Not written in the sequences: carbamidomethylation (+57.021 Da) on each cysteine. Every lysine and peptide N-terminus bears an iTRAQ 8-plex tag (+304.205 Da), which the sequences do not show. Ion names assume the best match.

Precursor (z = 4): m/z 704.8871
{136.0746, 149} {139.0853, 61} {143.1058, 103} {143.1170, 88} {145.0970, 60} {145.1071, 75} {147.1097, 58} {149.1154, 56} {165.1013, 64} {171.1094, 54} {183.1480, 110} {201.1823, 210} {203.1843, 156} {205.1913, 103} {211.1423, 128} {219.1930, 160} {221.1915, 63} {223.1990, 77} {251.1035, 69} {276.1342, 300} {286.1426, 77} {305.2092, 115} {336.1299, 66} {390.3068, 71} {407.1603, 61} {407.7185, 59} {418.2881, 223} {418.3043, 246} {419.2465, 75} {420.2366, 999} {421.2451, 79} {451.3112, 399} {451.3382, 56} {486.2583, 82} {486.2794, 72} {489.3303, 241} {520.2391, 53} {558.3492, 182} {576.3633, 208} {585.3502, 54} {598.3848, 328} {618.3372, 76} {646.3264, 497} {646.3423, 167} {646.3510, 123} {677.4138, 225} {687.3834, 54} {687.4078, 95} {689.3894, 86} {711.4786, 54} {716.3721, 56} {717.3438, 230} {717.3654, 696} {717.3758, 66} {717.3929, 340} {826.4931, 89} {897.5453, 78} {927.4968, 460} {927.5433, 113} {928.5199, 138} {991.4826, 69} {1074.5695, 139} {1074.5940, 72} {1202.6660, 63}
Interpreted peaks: {"imm. Y": 136.07, "whole tag": 305.21, "b1": 420.24, "y1": 451.31, "y2": 598.38, "a3": 618.34, "b3": 646.34, "y3": 711.48, "b4": 717.38, "y4": 826.49, "y5": 897.55, "b6": 927.50, "b7": 1074.57}
Possible sequences:
  DPEAPIFQVADYGIVADLFK: 99%
Mods: only the fixed ones | Elemental formula: C118[13C]14H202N28[15N]2O37 | Error: -2.3 ppm | Bond coverage: 10 of 19 | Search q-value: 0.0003

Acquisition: The sample originates from Felis catus. Conditions of this sample: time: 7 days post-infection. Digestion: trypsin. Acquisition instrument: TripleTOF 5600.